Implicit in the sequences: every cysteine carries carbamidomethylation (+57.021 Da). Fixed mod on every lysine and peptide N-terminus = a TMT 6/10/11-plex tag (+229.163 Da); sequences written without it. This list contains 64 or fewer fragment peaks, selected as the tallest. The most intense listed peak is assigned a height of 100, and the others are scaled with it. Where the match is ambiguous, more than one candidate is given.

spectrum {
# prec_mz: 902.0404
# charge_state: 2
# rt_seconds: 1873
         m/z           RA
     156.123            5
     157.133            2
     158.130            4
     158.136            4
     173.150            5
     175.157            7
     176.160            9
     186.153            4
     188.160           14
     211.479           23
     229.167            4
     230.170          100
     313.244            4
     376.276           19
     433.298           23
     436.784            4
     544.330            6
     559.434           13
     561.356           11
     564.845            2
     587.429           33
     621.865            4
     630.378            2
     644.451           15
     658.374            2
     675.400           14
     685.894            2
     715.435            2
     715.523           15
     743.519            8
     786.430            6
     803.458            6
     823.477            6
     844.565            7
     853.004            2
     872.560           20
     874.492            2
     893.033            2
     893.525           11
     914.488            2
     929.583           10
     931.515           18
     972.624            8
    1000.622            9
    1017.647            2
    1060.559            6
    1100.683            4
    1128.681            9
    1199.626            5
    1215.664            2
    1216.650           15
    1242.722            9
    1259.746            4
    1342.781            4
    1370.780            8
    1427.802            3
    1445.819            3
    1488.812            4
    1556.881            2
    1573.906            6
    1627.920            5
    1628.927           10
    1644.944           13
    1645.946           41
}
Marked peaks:
376.276: y1 +K
433.298: y2 +G
561.356: y3 +Q
675.400: y4 +N
803.458: y5 +Q
874.492: y6 +A
931.515: y7 +G
1060.559: y8 +E
1216.650: y10 +GV
587.429: b1 +K
644.451: b2 +G
743.519: b3 +V
872.560: b4 +E
929.583: b5 +G
1000.622: b6 +A
1128.681: b7 +Q
564.845: b7 2+
1242.722: b8 +N
621.865: b8 2+
1370.780: b9 +Q
685.894: b9 2+
1427.802: b10 +G
544.330: y3-NH3
658.374: y4-NH3
786.430: y5-NH3
914.488: y7-NH3
1199.626: y10-NH3
559.434: a1
715.523: a3
844.565: a4
972.624: a6
1100.683: a7
1342.781: a9
893.033: prec-H2O 2+
893.525: prec-NH3 2+
230.170: cleaved tag
Shortlist:
  KGVEGAQNQGK 99%
Modifications: only the fixed ones
Chemical formula: C69[13C]12H138N19[15N]3O23
Precursor mass error: +2.4 ppm
Intensity explained: 69%
Backbone bonds with an ion: 10 of 10
From protein: Ribosome-binding protein 1 (Rrbp1, Q99PL5)
Species: Mus musculus
Neutral mass: 1802.066 Da
Order not shown by the fragments: none

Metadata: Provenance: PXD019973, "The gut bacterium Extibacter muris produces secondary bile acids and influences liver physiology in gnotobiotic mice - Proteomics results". Species of origin: Mus musculus. Experimental condition: material: liver. Proteins were digested with trypsin. The spectra were recorded on Q Exactive HF.